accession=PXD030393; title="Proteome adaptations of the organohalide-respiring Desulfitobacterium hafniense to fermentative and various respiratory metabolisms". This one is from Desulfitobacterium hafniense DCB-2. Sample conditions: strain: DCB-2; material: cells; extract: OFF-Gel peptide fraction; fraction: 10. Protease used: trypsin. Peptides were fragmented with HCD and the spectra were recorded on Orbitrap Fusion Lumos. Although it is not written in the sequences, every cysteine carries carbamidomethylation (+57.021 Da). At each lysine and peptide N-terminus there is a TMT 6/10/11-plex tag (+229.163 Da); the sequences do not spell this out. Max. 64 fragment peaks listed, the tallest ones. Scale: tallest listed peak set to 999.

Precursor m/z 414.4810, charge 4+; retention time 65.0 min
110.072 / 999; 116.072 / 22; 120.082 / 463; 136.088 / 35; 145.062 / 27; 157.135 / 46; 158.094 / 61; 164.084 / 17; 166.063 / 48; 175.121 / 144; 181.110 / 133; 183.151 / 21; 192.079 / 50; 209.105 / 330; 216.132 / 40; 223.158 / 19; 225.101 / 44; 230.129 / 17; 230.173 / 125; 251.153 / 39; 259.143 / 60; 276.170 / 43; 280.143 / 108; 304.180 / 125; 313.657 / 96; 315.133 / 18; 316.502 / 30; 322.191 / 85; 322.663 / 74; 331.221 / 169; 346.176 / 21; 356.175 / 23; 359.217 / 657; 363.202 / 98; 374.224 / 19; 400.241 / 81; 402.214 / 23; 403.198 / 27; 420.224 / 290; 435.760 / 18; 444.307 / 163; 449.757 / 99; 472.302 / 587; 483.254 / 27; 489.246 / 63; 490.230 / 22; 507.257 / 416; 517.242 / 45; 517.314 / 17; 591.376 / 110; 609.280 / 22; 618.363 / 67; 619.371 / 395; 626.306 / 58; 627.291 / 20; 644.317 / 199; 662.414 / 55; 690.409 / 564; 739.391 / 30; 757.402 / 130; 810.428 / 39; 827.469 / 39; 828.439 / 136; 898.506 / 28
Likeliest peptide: ELFAHAIHSGSTR
Confidence: firm
Close rivals: n/a
Modifications: only the fixed ones
Elemental formula: C70[13C]4H116N21[15N]O21
Error: +9.6 ppm
From protein: PAS modulated sigma54 specific transcriptional regulator, Fis family (Dhaf_2971, B8FYS1)
Position in protein: 191-203
Observed mass: 1653.895 Da
Residues the ladder does not order: none
Peak assignments:
175.12 y1
276.17 y2
363.20 y3
420.22 y4
507.26 y5
644.32 y6
322.66 y6++
757.40 y7
828.44 y8
483.25 y9++
359.22 b1
472.30 b2
619.37 b3
690.41 b4
827.47 b5
898.51 b6
449.76 b6++
158.09 y1-NH3
259.14 y2-NH3
346.18 y3-NH3
402.21 y4-H2O
403.20 y4-NH3
489.25 y5-H2O
490.23 y5-NH3
626.31 y6-H2O
627.29 y6-NH3
313.66 y6-H2O++
739.39 y7-H2O
810.43 y8-H2O
331.22 a1
444.31 a2
591.38 a3
662.41 a4
145.06 internal-SG
181.11 internal-AH-CO
209.11 internal-AH
223.16 internal-IH-CO
225.10 internal-HS
251.15 internal-IH
280.14 internal-AHA
322.19 internal-HAI
356.18 internal-FAH
110.07 Imm-H
120.08 Imm-F
230.17 tag ion